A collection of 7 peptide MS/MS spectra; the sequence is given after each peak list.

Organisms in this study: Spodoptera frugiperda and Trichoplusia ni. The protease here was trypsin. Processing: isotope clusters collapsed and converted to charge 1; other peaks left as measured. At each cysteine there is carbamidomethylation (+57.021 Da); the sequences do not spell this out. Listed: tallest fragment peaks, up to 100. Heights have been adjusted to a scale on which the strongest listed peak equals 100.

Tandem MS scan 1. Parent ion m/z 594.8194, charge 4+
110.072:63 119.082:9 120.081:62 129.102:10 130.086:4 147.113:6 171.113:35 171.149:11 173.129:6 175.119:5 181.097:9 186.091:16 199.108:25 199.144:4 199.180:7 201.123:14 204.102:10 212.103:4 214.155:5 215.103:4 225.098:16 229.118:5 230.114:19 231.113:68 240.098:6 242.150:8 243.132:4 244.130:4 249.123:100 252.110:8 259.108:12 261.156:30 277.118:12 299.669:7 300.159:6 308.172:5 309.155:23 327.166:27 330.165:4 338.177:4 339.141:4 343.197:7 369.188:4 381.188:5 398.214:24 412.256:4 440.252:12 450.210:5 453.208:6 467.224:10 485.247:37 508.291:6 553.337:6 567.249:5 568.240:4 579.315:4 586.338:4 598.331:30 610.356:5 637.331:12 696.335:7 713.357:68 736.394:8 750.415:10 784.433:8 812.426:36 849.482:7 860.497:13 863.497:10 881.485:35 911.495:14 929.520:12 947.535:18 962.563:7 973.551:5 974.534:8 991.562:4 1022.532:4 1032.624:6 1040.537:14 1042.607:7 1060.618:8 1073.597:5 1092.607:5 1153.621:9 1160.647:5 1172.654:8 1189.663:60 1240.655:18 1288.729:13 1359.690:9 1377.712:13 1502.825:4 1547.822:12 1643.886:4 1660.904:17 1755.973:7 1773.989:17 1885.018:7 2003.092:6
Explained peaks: y1 +K = 147.113, y2 +N = 261.156, y3 +H = 398.214, y4 +S = 485.247, y5 +L = 598.331, y5++ = 299.669, y6 +D = 713.357, y7 +V = 812.426, y8 +V = 911.495, y9 +E = 1040.537, y10 +L = 1153.621, y11 +S = 1240.655, y12 +H = 1377.712, y14 +GL = 1547.822, y15 +L = 1660.904, y16 +L = 1773.989, y18 +TQ = 2003.092, b2 +EF = 277.118, y1-H2O = 129.102, y1-NH3 = 130.086, y2-NH3 = 244.130, y3-NH3 = 381.188, y6-NH3 = 696.335, y9-H2O = 1022.532, y12-H2O = 1359.690, y15-NH3 = 1643.886, y16-H2O = 1755.973, y17-NH3 = 1885.018, b2-H2O = 259.108, a2 = 249.123, internal LG = 171.113, internal VV-CO = 171.149, internal SL-CO = 173.129, internal PT-H2O = 181.097, internal PT = 199.108, internal VV = 199.144, internal SL = 201.123, internal TQ-H2O = 212.103, internal QL-CO = 214.155, internal VD = 215.103, internal HS = 225.098, internal EV = 229.118, internal TQ = 230.114, internal QL = 242.150, internal LE = 243.132, internal HN = 252.110, internal GLH = 308.172, internal PTQ-H2O = 309.155, internal PTQ = 327.166, internal SLE = 330.165, internal SHN = 339.141, internal TQL = 343.197, internal QLLG = 412.256, internal PTQL = 440.252, internal DLSH = 453.208, internal HSLE = 467.224, internal PTQLL = 553.337, internal PTQLLG = 610.356, immonium H = 110.072, immonium F = 120.081
Peptide call: EFPTQLLGLHSLEVVDLSHNK
Estimated probability: 0.99
Modified residues: none
Molecular formula: C107H170N28O33
Calculated monoisotopic mass: 2375.2485 Da
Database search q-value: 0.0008
Residues the ladder does not order: E1-F2, T4-Q5, G8-L9

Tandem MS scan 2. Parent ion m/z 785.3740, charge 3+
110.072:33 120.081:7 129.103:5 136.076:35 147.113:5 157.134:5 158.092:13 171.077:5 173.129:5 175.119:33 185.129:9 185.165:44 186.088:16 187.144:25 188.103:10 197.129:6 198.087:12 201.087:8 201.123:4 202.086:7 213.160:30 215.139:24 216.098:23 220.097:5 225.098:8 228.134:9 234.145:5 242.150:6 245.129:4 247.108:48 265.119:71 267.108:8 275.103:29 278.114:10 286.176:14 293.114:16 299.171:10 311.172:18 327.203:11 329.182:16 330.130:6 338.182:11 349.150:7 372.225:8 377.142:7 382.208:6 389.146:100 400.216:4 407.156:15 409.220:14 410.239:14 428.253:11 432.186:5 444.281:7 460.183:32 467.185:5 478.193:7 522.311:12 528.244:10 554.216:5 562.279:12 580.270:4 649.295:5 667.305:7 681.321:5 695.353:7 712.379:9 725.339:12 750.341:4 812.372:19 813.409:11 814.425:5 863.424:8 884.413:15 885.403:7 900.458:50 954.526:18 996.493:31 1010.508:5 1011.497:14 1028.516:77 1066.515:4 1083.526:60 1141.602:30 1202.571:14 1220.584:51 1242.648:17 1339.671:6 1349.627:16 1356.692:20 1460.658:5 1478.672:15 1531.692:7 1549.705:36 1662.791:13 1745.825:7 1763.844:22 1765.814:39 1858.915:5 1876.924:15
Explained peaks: y1 +R = 175.119, y4 +CNI = 562.279, y5 +Y = 725.339, y6 +S = 812.372, y8 +IA = 996.493, y9 +S = 1083.526, y10 +H = 1220.584, y11 +E = 1349.627, y12 +E = 1478.672, y13 +A = 1549.705, y14 +I = 1662.791, y15 +T = 1763.844, y16 +L = 1876.924, b2 +EY = 293.114, b3 +N = 407.156, b4 +A = 478.193, y1-NH3 = 158.092, y10-H2O = 1202.571, y12-H2O = 1460.658, y13-H2O = 1531.692, y15-H2O = 1745.825, y16-H2O = 1858.915, b2-H2O = 275.103, b3-H2O = 389.146, b4-H2O = 460.183, a2 = 265.119, internal AL-CO = 157.134, internal SI-CO = 173.129, internal AL = 185.129, internal NA = 186.088, internal LT-CO = 187.144, internal LT-H2O = 197.129, internal AE = 201.087, internal SI = 201.123, internal LT = 215.139, internal HS = 225.098, internal NI = 228.134, internal EH = 267.108, internal YN = 278.114, internal ALT = 286.176, internal NAL = 299.171, internal AEE = 330.130, internal HSI = 338.182, internal YNA = 349.150, internal NALT = 400.216, internal HSIA = 409.220, internal AEEH = 467.185, immonium H = 110.072, immonium Y = 136.076
Peptide call: EYNALTIAEEHSIASYCNIR
Estimated probability: 0.99
Modified residues: only the fixed ones
Molecular formula: C101H156N28O35S
Calculated monoisotopic mass: 2353.1009 Da
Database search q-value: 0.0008
Residues the ladder does not order: E1-Y2, I13-A14, C17-I19

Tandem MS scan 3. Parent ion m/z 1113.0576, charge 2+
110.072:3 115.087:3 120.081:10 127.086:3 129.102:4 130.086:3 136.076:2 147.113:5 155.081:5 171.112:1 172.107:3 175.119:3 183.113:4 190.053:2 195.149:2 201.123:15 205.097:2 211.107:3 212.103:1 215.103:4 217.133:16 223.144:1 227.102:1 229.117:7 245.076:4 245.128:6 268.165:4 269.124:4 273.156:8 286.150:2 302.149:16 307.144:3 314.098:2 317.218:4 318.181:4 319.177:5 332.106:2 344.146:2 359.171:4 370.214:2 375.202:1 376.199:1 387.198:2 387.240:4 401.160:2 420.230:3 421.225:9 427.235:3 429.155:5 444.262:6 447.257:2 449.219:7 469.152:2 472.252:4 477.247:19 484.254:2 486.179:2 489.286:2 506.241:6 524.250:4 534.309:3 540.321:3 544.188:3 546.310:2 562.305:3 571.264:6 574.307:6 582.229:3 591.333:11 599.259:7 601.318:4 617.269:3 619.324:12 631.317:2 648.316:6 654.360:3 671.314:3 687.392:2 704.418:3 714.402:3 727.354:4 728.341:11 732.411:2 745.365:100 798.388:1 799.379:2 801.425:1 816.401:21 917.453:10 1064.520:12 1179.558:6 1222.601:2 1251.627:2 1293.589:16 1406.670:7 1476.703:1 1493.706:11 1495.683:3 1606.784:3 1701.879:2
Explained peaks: y1 +K = 147.113, y3 +GL = 317.218, y4 +C = 477.247, y6 +GN = 648.316, y7 +P = 745.365, y8 +A = 816.401, y9 +T = 917.453, y10 +F = 1064.520, y11 +D = 1179.558, y12 +N = 1293.589, y13 +I = 1406.670, y14 +S = 1493.706, y15 +L = 1606.784, b2 +LG = 171.112, b3 +P = 268.165, b5 +FG = 472.252, b6 +F = 619.324, b7 +L = 732.411, y1-H2O = 129.102, y1-NH3 = 130.086, y7-NH3 = 728.341, y8-NH3 = 799.379, y10-NH3++ = 524.250, b6-H2O = 601.318, b7-H2O = 714.402, b8-H2O = 801.425, a5 = 444.262, internal GP-CO = 127.086, internal GP = 155.081, internal LS-H2O = 183.113, internal LS = 201.123, internal FG = 205.097, internal PF-CO = 217.133, internal PF = 245.128, internal PGN = 269.124, internal GPF = 302.149, internal GFL = 318.181, internal GPFG = 359.171, internal PGNC = 429.155, internal PFGF = 449.219, internal PGNCG = 486.179, internal PFGFL = 562.305, internal PGNCGL = 599.259, immonium F = 120.081
Peptide call: LGPFGFLSINDFTAPGNCGLK
Estimated probability: 0.99
Modified residues: only the fixed ones
Molecular formula: C102H153N25O29S
Calculated monoisotopic mass: 2224.0987 Da
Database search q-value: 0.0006
Residues the ladder does not order: L1-G2, F4-G5, G16-N17, G19-L20

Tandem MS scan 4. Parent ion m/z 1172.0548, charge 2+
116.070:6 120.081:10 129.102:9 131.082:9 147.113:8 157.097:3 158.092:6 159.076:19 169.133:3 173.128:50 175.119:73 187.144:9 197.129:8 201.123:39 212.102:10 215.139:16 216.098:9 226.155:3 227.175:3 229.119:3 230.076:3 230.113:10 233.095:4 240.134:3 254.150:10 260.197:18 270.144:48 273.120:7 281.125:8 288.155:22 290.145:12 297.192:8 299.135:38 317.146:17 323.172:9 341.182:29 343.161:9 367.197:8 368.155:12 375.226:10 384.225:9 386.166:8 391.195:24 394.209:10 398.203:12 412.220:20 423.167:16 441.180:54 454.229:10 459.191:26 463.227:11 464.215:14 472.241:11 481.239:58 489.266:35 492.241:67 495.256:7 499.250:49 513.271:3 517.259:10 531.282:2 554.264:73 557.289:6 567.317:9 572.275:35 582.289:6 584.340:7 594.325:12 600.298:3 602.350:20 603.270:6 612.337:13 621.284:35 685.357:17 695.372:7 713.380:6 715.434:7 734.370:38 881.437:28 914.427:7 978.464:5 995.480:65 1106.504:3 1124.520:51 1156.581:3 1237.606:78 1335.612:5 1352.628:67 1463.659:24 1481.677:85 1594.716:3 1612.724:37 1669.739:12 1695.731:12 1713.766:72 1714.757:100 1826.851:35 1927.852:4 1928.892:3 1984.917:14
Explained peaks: y1 +R = 175.119, y2 +D = 290.145, y3 +T = 391.195, y4 +T = 492.241, y5 +E = 621.284, y6 +L = 734.370, y7 +F = 881.437, y8 +N = 995.480, y9 +E = 1124.520, y10 +L = 1237.606, y11 +D = 1352.628, y12 +E = 1481.677, y13 +M = 1612.724, y14 +T = 1713.766, y15 +I = 1826.851, y17 +GT = 1984.917, b2 +SL = 201.123, b3 +S = 288.155, b6 +AGT = 517.259, b11 = 1106.504, y1-NH3 = 158.092, y2-NH3 = 273.120, y5-H2O = 603.270, y11-NH3 = 1335.612, y12-H2O = 1463.659, y13-H2O = 1594.716, b3-H2O = 270.144, b4-H2O = 341.182, b5-H2O = 398.203, b6-H2O = 499.250, b7-H2O = 612.337, b8-H2O = 713.380, a2 = 173.128, a6 = 489.266, internal SA-CO = 131.082, internal SA = 159.076, internal TI-CO = 187.144, internal TI-H2O = 197.129, internal AGT-H2O = 212.102, internal TI = 215.139, internal SAG = 216.098, internal DL = 229.119, internal AGT = 230.113, internal TM = 233.095, internal SAGT = 317.146, immonium F = 120.081, y14 isotope = 1714.757
Peptide call: SLSAGTITMEDLENFLETTDR
Estimated probability: 0.99
Modified residues: none
Molecular formula: C98H159N25O39S
Calculated monoisotopic mass: 2342.0948 Da
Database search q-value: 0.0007
Residues the ladder does not order: S1-L2, G5-T6

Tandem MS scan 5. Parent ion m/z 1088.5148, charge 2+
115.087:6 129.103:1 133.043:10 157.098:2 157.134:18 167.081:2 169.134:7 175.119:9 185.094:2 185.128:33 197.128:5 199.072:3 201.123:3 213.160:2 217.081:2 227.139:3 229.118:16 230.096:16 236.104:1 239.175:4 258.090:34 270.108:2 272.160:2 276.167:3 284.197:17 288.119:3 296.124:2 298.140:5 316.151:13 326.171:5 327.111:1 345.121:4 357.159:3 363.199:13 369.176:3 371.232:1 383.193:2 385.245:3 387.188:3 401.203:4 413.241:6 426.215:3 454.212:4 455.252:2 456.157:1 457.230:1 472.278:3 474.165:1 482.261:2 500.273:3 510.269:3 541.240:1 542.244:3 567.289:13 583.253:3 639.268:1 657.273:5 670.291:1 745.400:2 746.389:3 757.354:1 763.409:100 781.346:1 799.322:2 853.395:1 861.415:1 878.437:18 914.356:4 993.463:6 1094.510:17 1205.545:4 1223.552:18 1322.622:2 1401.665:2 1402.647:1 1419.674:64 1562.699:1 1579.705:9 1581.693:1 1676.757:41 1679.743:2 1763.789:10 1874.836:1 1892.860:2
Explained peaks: y1 +R = 175.119, y2 +T = 276.167, y3 +S = 363.199, y4 +F = 510.269, y5 +G = 567.289, y7 +PV = 763.409, y8 +D = 878.437, y9 +D = 993.463, y10 +T = 1094.510, y11 +E = 1223.552, y12 +V = 1322.622, y13 +P = 1419.674, y14 +C = 1579.705, y15 +P = 1676.757, y16 +S = 1763.789, b2 +AI = 185.128, b3 +V = 284.197, b4 +E = 413.241, b5 +S = 500.273, b7 +PC = 757.354, y7-H2O = 745.400, y7-NH3 = 746.389, y8-NH3 = 861.415, y11-H2O = 1205.545, y13-H2O = 1401.665, y13-NH3 = 1402.647, y14-H2O++ = 781.346, y17-H2O = 1874.836, b5-H2O = 482.261, a2 = 157.134, a4 = 385.245, a5 = 472.278, internal VG-CO = 129.103, internal VG = 157.098, internal SP-H2O = 167.081, internal PV-CO = 169.134, internal SP = 185.094, internal PV = 197.128, internal ES-H2O = 199.072, internal VE-CO = 201.123, internal IV = 213.160, internal ES = 217.081, internal VE = 229.118, internal PC-CO = 230.096, internal PC = 258.090, internal VES-H2O = 298.140, internal VES = 316.151, internal PVE = 326.171, internal SPC-H2O = 327.111, internal SPC = 345.121, internal CPV = 357.159, internal DPVG = 369.176, internal PCPV = 454.212, internal ESPC = 474.165, internal PVETD = 542.244, internal PCPVE = 583.253, internal PVETDD = 657.273, immonium C(cam) = 133.043
Peptide call: AIVESPCPVETDDPVGFSTR
Estimated probability: 0.99
Modified residues: only the fixed ones
Molecular formula: C93H146N24O34S
Calculated monoisotopic mass: 2175.0154 Da
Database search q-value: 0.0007
Residues the ladder does not order: A1-I2, P14-V15

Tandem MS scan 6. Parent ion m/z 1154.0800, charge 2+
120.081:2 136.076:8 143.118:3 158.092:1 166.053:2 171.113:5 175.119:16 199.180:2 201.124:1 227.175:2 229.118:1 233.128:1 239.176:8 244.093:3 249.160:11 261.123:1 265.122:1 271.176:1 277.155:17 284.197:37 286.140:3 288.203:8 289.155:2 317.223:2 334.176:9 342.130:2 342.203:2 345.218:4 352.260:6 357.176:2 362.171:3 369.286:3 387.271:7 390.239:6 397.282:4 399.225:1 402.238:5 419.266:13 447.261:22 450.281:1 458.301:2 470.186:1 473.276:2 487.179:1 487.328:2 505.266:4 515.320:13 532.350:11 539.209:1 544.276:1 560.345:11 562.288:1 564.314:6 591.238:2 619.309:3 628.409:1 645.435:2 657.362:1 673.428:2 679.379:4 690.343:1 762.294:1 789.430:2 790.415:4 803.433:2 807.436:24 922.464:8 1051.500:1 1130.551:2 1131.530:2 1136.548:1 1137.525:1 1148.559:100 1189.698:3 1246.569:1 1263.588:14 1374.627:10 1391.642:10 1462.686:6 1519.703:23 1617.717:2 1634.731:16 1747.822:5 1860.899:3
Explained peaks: y1 +R = 175.119, y2 +L = 288.203, y3 +V = 387.271, y5 +YE = 679.379, y6 +Q = 807.436, y7 +D = 922.464, y8 +E = 1051.500, y9 +P = 1148.559, y10 +D = 1263.588, y11 +Q = 1391.642, y12 +A = 1462.686, y13 +G = 1519.703, y14 +D = 1634.731, y15 +L = 1747.822, y16 +L = 1860.899, b2 +GL = 171.113, b3 +I = 284.197, b4 +Y = 447.261, b5 +L = 560.345, b6 +L = 673.428, y1-NH3 = 158.092, y2-NH3 = 271.176, y6-H2O = 789.430, y6-NH3 = 790.415, y9-H2O = 1130.551, y9-NH3 = 1131.530, y10-NH3 = 1246.569, y11-NH3 = 1374.627, y14-NH3 = 1617.717, a2 = 143.118, a4 = 419.266, a5 = 532.350, a6 = 645.435, internal LI-CO = 199.180, internal LD-CO = 201.124, internal LI = 227.175, internal LD = 229.118, internal QD = 244.093, internal IY-CO = 249.160, internal IY = 277.155, internal LDG = 286.140, internal DPE = 342.130, internal LLD = 342.203, internal LDGA = 357.176, internal LIY = 390.239, internal LLDG = 399.225, internal QDPE = 470.186, internal YLLD = 505.266, internal PEDQYE = 762.294, immonium Y = 136.076
Peptide call: GLIYLLDGAQDPEDQYEVLR
Estimated probability: 0.99
Modified residues: none
Molecular formula: C103H159N25O35
Calculated monoisotopic mass: 2306.1430 Da
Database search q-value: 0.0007
Residues the ladder does not order: G1-L2, Y16-E17

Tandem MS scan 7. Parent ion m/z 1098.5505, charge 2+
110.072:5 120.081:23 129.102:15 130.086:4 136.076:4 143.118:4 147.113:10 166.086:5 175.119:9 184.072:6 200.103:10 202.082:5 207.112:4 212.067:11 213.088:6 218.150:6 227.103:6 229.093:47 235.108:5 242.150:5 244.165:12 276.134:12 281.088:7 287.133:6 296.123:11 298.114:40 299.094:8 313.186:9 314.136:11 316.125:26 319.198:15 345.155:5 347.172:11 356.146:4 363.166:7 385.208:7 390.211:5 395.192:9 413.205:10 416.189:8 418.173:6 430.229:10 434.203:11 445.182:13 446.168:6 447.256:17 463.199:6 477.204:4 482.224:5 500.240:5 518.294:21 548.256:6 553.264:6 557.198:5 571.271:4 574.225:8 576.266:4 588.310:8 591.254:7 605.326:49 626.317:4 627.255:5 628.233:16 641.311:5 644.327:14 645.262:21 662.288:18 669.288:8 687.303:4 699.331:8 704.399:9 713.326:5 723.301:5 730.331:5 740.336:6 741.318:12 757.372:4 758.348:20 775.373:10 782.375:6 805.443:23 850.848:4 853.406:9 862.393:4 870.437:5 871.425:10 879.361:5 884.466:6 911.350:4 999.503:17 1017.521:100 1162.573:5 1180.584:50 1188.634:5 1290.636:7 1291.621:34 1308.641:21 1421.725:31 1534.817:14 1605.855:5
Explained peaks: y1 +K = 147.113, y2 +A = 218.150, y3 +T = 319.198, y4 +Q = 447.256, y5 +A = 518.294, y6 +S = 605.326, y7 +V = 704.399, y8 +T = 805.443, y10 +PD = 1017.521, y11 +Y = 1180.584, y12 +Q = 1308.641, y13 +I = 1421.725, y14 +L = 1534.817, y15 +A = 1605.855, b2 +NN = 229.093, b3 +S = 316.125, b5 +FQ = 591.254, b6 +A = 662.288, b7 +L = 775.373, y1-H2O = 129.102, y1-NH3 = 130.086, y4-NH3 = 430.229, y12-H2O = 1290.636, y12-NH3 = 1291.621, b2-NH3 = 212.067, b3-H2O = 298.114, b4-H2O = 445.182, b4-NH3 = 446.168, b5-NH3 = 574.225, b6-NH3 = 645.262, b7-NH3 = 758.348, b8-NH3 = 871.425, internal NS-H2O = 184.072, internal QA = 200.103, internal NS = 202.082, internal SF-CO = 207.112, internal PD = 213.088, internal SF = 235.108, internal IQ = 242.150, internal FQ = 276.134, internal SAQ = 287.133, internal PDT-H2O = 296.123, internal QAL = 313.186, internal PDT = 314.136, internal SFQ-H2O = 345.155, internal FQA = 347.172, internal SFQ = 363.166, internal PDTV = 413.205, internal SFQA = 434.203, internal PDTVSA = 571.271, immonium F = 120.081, immonium Y = 136.076
Peptide call: NNSFQALIQYPDTVSAQTAK
Estimated probability: 0.99
Modified residues: none
Molecular formula: C96H150N26O33
Calculated monoisotopic mass: 2195.0859 Da
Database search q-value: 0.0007
Residues the ladder does not order: F4-Q5, P11-D12